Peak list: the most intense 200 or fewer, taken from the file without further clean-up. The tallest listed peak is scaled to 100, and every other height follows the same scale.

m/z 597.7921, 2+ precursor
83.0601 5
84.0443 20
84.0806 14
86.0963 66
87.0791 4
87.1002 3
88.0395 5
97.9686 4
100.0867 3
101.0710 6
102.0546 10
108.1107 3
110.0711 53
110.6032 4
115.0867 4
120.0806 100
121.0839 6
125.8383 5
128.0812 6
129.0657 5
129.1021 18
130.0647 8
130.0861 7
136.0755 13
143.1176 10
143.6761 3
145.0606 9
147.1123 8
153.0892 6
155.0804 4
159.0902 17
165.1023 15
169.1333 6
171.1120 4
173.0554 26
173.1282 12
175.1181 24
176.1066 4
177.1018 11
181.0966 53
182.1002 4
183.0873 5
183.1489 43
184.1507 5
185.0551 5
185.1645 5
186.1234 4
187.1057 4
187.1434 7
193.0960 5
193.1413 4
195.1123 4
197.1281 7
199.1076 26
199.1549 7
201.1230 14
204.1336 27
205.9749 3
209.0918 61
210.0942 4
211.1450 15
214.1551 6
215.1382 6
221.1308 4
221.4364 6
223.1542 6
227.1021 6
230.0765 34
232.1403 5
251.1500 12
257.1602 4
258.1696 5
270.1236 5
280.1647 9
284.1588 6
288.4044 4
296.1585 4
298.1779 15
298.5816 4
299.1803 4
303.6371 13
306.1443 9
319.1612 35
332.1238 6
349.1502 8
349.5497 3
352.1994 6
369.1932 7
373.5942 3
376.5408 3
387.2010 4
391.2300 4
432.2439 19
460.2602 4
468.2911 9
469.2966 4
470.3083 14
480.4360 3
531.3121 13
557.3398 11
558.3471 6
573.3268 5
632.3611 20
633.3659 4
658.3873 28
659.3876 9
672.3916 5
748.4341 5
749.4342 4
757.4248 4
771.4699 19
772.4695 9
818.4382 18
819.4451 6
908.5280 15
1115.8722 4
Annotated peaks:
mz,ion
147.1123,y1 +K
204.1336,y2 +G
319.1612,y3 +D
432.2439,y4 +I
531.3121,y5 +V
632.3611,y6 +T
818.4382,y7 +W
173.0554,b2 +DG
230.0765,b3 +G
129.1021,y1-H2O
130.0861,y1-NH3
186.1234,y2-H2O
187.1057,y2-NH3
88.0395,a1
145.0606,a2
369.1932,int WTV-H2O
387.2010,int WTV
84.0806,immonium K-NH3
86.0963,immonium L/I
120.0806,immonium F
159.0902,immonium W
87.1002,immonium L/I M+1
121.0839,immonium F M+1
633.3659,y6 M+1
819.4451,y7 M+1
ID: DGGFWTVIDGK
Reliability: almost certain, 99%
Mods: none
Chemical formula: C55H79N13O17
Calculated monoisotopic mass: 1193.5717 Da
Explained intensity: 36%
Organism: Homo sapiens
Precursor neutral mass: 1193.570 Da

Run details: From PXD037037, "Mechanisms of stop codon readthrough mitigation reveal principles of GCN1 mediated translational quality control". Species in the dataset: Caenorhabditis elegans and Homo sapiens. Peptides were generated by digestion with trypsin. For these measurements the instrument was Q Exactive HF and fragmentation was done by HCD.